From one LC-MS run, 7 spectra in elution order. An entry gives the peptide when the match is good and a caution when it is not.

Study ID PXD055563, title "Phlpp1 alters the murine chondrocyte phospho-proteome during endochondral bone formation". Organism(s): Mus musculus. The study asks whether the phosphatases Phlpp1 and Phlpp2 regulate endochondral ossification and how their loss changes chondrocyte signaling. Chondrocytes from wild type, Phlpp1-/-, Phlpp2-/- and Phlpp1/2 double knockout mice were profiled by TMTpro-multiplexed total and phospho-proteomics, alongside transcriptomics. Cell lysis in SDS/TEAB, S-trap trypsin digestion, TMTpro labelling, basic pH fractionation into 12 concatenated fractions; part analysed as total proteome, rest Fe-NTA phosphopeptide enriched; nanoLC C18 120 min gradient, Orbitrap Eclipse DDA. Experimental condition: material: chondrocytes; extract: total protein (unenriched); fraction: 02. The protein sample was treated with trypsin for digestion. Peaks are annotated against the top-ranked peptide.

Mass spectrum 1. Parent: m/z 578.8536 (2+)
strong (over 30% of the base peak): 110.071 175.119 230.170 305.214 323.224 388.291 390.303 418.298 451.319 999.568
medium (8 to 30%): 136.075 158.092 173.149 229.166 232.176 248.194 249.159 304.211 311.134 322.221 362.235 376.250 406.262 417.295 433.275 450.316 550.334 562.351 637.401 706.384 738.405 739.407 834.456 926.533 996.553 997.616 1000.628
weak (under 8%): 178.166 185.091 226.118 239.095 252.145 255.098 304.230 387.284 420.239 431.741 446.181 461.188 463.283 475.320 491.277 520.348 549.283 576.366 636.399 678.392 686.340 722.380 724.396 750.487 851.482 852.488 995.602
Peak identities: no ion series assigned
Call: no reliable match
Observed mass: 1155.693 Da

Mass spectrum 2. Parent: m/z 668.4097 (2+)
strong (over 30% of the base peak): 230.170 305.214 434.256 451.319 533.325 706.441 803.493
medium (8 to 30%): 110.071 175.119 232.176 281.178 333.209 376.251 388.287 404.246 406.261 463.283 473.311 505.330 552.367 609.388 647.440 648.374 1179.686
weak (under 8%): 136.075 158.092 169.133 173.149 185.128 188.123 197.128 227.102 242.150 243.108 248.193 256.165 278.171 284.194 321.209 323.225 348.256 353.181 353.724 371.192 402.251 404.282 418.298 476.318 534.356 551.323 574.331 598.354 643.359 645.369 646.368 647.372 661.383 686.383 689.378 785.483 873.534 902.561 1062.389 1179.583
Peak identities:
169.133 int(VP-CO)
197.128 int(VP)
305.214 cleaved tag
353.181 int(PPGT)
353.724 y4++
402.251 y5++
406.261 a1
434.256 b1
451.319 y1
505.330 a2
533.325 b2
534.356 y2-H2O
552.367 y2
609.388 y3
706.441 y4
785.483 y5-H2O
803.493 y5
902.561 y6
Call: (+304.21)-EVPPGTK(+304.21)
How sure: probable
PTMs: a TMTpro tag on the N-terminus and a TMTpro tag on K7 | Error: -0.5 ppm | Intensity explained: 53% | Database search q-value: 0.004 | Observed mass: 1334.805 Da | Stretches of unproven order: none

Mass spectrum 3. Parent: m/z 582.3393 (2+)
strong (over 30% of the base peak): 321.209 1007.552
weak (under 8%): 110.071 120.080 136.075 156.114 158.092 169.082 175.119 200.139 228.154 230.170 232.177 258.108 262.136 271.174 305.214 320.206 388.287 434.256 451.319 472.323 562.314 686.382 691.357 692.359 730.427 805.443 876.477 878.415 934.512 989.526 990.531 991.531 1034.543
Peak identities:
158.092 y1-NH3
175.119 y1
271.174 y2-NH3
305.214 cleaved tag
434.256 b1
730.427 y7
805.443 b5
876.477 b6
Call: (+304.21)-EISGNALR
How sure: favoured
Observed mass: 1162.664 Da

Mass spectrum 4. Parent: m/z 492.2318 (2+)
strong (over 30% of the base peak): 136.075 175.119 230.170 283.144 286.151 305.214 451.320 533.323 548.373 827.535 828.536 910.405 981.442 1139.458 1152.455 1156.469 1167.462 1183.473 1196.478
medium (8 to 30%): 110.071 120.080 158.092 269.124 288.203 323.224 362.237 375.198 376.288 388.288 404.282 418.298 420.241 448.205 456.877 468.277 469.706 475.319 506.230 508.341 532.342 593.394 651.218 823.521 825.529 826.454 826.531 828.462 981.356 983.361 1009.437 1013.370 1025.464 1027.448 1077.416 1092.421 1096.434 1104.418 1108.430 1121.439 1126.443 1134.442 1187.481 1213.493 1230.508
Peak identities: no ion series assigned
Call: not identified
Observed mass: 982.449 Da

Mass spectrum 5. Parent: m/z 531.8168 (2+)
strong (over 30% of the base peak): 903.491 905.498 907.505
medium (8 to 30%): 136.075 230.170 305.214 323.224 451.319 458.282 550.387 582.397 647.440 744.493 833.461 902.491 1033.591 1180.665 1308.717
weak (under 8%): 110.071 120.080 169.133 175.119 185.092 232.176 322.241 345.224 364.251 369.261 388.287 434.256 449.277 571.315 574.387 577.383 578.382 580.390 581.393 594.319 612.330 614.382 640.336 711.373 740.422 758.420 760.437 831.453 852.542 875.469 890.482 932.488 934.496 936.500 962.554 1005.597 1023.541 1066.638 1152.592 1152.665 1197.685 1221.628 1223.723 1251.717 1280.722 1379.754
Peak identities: no ion series assigned
Call: not identified
Observed mass: 1061.619 Da

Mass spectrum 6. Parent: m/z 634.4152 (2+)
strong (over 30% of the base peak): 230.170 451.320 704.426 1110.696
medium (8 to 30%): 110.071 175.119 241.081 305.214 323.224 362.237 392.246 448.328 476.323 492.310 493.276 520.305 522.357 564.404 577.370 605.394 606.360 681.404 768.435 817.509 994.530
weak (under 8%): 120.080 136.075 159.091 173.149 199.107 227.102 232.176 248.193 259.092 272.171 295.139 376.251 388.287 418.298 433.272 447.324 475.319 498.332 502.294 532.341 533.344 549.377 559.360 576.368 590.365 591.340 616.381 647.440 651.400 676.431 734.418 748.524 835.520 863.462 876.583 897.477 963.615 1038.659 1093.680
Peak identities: no ion series assigned
Call: no reliable match
Observed mass: 1266.816 Da

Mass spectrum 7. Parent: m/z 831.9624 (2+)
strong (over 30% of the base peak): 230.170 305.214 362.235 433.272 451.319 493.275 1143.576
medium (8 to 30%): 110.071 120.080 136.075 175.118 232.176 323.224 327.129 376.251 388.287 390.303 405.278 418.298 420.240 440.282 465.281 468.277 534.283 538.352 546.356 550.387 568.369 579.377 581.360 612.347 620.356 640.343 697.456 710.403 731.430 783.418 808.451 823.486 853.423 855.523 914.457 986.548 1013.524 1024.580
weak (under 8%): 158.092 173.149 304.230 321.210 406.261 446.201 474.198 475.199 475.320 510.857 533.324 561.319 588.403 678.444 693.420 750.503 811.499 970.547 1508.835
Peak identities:
120.080 F immonium
305.214 cleaved tag
327.129 int(PDN)
362.235 b1
451.319 y1
465.281 a2
474.198 int(FPDN)
493.275 b2
550.387 y2
612.347 a3
640.343 b3
697.456 y3
811.499 y4
Call: (+304.21)-GMFPDNFVK(+304.21)
How sure: probable
PTMs: a TMTpro tag on the N-terminus and a TMTpro tag on K9 | Error: +0.4 ppm | Intensity explained: 30% | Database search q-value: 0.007 | Observed mass: 1661.910 Da | Stretches of unproven order: P4-D5